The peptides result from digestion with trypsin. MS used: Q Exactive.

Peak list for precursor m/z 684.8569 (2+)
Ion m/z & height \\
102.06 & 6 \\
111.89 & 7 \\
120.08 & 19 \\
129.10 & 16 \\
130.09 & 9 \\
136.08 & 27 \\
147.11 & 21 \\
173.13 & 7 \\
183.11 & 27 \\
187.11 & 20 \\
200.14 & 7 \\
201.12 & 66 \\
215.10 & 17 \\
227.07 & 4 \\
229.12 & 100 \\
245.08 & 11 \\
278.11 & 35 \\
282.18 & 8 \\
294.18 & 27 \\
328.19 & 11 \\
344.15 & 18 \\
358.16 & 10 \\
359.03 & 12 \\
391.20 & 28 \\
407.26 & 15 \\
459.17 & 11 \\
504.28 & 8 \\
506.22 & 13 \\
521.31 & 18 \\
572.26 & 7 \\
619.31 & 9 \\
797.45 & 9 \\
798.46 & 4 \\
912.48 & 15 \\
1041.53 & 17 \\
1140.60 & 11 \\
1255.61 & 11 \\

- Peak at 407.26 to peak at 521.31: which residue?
  The spacing comes out at 114.05. That corresponds to asparagine (N), residue mass 114.04.

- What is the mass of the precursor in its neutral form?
  Applying (m/z − 1.00728) × 2 yields 1367.699 Da.

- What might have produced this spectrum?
    IDVEDIYNLFK | 0.99

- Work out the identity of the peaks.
  * 229.12 = b2
* 201.12 = a2
* 278.11 = internal-YN
* 391.20 = internal-IYN
* 136.08 = immonium Y
* 294.18 = y2
* 147.11 = y1
* 187.11 = internal-DV-CO
* 120.08 = immonium F
* 344.15 = internal-DVE
* 521.31 = y4
* 1041.53 = y8
* 215.10 = internal-DV
* 129.10 = y1-H2O
* 407.26 = y3
* 912.48 = y7
* 506.22 = internal-DIYN
* 245.08 = internal-ED
* 459.17 = internal-DVED
* 1140.60 = y9
* 328.19 = b3
* 1255.61 = y10
* 358.16 = internal-EDI
* 130.09 = y1-NH3
* 797.45 = y6
* 619.31 = y10-H2O^2
* 504.28 = y4-NH3
* 572.26 = b5
* 102.06 = immonium E
* 227.07 = internal-ED-H2O

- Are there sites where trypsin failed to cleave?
  No.

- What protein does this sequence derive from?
  SynR (synR, Q31KD0), residues 80 to 90.